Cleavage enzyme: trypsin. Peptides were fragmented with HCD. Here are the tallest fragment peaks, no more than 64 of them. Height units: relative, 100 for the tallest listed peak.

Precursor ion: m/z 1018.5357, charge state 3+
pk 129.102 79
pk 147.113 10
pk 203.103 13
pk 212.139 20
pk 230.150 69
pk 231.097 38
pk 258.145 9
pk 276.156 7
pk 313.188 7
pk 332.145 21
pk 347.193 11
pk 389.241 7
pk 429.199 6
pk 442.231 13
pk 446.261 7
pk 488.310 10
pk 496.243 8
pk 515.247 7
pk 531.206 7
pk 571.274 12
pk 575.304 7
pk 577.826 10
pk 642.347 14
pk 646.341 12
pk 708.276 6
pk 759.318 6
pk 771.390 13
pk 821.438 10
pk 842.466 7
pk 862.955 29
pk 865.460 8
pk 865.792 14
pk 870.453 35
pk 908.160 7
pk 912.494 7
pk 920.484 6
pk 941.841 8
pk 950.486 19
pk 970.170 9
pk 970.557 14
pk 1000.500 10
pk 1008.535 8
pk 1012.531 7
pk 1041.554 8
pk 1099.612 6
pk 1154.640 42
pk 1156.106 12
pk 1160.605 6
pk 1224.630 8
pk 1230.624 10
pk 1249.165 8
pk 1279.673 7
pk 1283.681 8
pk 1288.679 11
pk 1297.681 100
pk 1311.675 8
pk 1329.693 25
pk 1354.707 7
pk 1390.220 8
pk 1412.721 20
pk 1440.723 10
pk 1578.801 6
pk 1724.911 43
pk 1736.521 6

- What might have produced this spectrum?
  TETKPSVTEKEVPSKEEPSPVKAEVAEK
ID confidence: 99%

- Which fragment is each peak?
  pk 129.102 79 [y(1)-H2O]
pk 147.113 10 [y(1)]
pk 203.103 13 [a(2)]
pk 212.139 20 [internal TK-H2O]
pk 230.150 69 [internal TK]
pk 231.097 38 [b(2)]
pk 258.145 9 [y(2)-H2O]
pk 276.156 7 [y(2)]
pk 313.188 7 [internal KPS]
pk 332.145 21 [b(3)]
pk 347.193 11 [y(3)]
pk 389.241 7 [?]
pk 429.199 6 [internal EVAE]
pk 442.231 13 [b(4)-H2O]
pk 446.261 7 [y(4)]
pk 488.310 10 [?]
pk 496.243 8 [?]
pk 515.247 7 [?]
pk 531.206 7 [?]
pk 571.274 12 [internal PSKEE]
pk 575.304 7 [y(5)]
pk 577.826 10 [y(11)^2+]
pk 642.347 14 [y(12)^2+]
pk 646.341 12 [y(6)]
pk 708.276 6 [?]
pk 759.318 6 [?]
pk 771.390 13 [?]
pk 821.438 10 [b(15)^2+]
pk 842.466 7 [?]
pk 862.955 29 [y(16)^2+]
pk 865.460 8 [?]
pk 865.792 14 [?]
pk 870.453 35 [?]
pk 908.160 7 [y(25)^3+]
pk 912.494 7 [y(17)^2+]
pk 920.484 6 [?]
pk 941.841 8 [y(26)^3+]
pk 950.486 19 [b(17)^2+]
pk 970.170 9 [?]
pk 970.557 14 [y(9)]
pk 1000.500 10 [?]
pk 1008.535 8 [?]
pk 1012.531 7 [parent-H2O^3+]
pk 1041.554 8 [?]
pk 1099.612 6 [?]
pk 1154.640 42 [y(11)]
pk 1156.106 12 [y(21)^2+]
pk 1160.605 6 [?]
pk 1224.630 8 [?]
pk 1230.624 10 [b(11)]
pk 1249.165 8 [y(23)^2+]
pk 1279.673 7 [?]
pk 1283.681 8 [y(12)]
pk 1288.679 11 [y(24)-H2O^2+]
pk 1297.681 100 [y(24)^2+]
pk 1311.675 8 [b(12)-H2O]
pk 1329.693 25 [b(12)]
pk 1354.707 7 [?]
pk 1390.220 8 [?]
pk 1412.721 20 [y(13)]
pk 1440.723 10 [?]
pk 1578.801 6 [?]
pk 1724.911 43 [y(16)]
pk 1736.521 6 [?]